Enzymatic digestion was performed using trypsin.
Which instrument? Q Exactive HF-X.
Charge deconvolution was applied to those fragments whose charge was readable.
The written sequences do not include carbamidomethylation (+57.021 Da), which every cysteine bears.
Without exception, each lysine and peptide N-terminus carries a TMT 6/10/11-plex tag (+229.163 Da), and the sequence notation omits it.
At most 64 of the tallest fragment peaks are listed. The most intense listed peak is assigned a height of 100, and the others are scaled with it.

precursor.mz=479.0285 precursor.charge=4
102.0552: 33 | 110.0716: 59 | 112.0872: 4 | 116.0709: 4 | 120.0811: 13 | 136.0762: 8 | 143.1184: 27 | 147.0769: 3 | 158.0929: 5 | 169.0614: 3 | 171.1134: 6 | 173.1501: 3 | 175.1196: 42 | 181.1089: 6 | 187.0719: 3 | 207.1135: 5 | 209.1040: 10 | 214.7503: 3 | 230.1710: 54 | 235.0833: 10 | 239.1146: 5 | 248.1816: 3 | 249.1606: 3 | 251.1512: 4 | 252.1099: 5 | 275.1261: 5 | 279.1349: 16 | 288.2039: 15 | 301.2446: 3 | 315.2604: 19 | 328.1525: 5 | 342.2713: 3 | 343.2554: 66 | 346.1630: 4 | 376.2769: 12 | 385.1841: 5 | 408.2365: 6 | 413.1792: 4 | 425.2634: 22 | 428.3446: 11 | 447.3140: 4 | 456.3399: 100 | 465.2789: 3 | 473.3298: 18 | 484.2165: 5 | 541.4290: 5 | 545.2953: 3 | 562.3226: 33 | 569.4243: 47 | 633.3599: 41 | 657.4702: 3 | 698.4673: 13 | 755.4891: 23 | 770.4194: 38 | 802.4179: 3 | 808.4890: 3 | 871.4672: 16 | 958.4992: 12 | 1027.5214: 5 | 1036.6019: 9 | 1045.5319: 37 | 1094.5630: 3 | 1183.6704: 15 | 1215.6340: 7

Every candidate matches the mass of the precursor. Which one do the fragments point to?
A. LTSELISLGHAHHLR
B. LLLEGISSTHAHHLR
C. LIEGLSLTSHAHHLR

The answer is LLLEGISSTHAHHLR, option B. b and y ions that find a matching peak: 7 for A, 15 for B and 10 for C.

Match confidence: 0.99
What each peak is: y1 = 175.1196, y2 = 288.2039, y3 = 425.2634, y4 = 562.3226, y5 = 633.3599, y6 = 770.4194, y7 = 871.4672, y8 = 958.4992, y9 = 1045.5319, y11 = 1215.6340, b1 = 343.2554, b2 = 456.3399, b3 = 569.4243, b4 = 698.4673, b5 = 755.4891, y1-NH3 = 158.0929, y3-NH3 = 408.2365, y4-NH3 = 545.2953, y9-H2O = 1027.5214, a1 = 315.2604, a2 = 428.3446, a3 = 541.4290, int GI-CO = 143.1184, int EG-H2O = 169.0614, int GI = 171.1134, int HA-CO = 181.1089, int EG = 187.0719, int HA = 209.1040, int TH = 239.1146, int HL = 251.1512, int HH = 275.1261, int HAH = 346.1630, int SSTH = 413.1792, immonium E = 102.0552, immonium H = 110.0716, immonium R-NH3 = 112.0872, tag ion = 230.1710